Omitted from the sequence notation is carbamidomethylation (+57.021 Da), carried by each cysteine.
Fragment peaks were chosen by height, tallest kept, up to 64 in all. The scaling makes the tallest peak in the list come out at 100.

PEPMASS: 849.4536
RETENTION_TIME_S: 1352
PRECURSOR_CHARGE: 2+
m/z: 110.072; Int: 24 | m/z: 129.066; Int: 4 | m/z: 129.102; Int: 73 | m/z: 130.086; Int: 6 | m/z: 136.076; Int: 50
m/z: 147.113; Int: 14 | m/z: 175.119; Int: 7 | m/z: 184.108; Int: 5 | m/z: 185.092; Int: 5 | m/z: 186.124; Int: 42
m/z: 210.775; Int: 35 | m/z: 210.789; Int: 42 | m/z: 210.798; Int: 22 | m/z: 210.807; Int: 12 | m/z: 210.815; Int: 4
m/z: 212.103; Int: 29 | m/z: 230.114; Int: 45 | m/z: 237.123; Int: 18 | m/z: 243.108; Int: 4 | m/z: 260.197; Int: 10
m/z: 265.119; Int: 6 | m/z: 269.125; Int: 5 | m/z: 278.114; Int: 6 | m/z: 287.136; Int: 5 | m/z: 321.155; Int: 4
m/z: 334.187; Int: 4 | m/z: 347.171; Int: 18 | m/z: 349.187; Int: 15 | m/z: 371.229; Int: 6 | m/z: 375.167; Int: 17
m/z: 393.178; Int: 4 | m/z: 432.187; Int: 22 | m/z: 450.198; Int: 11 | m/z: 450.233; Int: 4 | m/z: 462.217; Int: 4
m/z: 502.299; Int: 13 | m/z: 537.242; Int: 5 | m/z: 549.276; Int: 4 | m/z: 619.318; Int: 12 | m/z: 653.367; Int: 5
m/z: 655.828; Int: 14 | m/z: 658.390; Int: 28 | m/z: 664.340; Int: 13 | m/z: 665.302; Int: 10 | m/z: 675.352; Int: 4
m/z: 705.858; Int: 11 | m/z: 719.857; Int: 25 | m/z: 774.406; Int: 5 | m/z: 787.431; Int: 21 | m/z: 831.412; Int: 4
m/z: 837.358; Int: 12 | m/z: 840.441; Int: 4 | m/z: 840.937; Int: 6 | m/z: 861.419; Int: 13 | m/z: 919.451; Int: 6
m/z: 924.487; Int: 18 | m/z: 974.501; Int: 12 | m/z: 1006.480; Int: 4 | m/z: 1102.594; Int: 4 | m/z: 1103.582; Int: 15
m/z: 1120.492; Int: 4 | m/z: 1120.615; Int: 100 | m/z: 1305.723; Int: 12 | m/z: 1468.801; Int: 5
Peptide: GATYGKPVHEGVNQLK
Match probability: 0.99
Mods: none
Molecular formula: C75H120N22O23
Calculated mass: 1696.8897 Da
Precursor error: +1.8 ppm
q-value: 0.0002
Precursor neutral mass: 1696.893 Da
Labelled peaks:
H immonium 110.07
b2 129.07
y1-H2O 129.10
y1-NH3 130.09
Y immonium 136.08
y1 147.11
GK internal 186.12
b3-H2O 212.10
b3 230.11
TY-CO internal 237.12
NQ internal 243.11
y2 260.20
TY internal 265.12
PVH internal 334.19
YGK internal 349.19
y3-NH3 371.23
b4-H2O 375.17
b4 393.18
b5-H2O 432.19
b5 450.20
TYGK internal 450.23
y4 502.30
b11^2 549.28
PVHEGV internal 619.32
y12^2 653.37
b13^2 655.83
y6 658.39
b7 675.35
b14^2 719.86
b8 774.41
y7 787.43
parent-H2O^2 840.44
parent-NH3^2 840.94
y8 924.49
y10-H2O 1102.59
y10-NH3 1103.58
y10 1120.62
y12 1305.72
y13 1468.80

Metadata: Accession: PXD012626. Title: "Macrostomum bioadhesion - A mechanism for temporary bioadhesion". The sample is from Macrostomum lignano. The sample: strain: DV1; material: tail tissue; extract: deglycosylated. Digestion: trypsin. Run on Q Exactive, fragmented with HCD.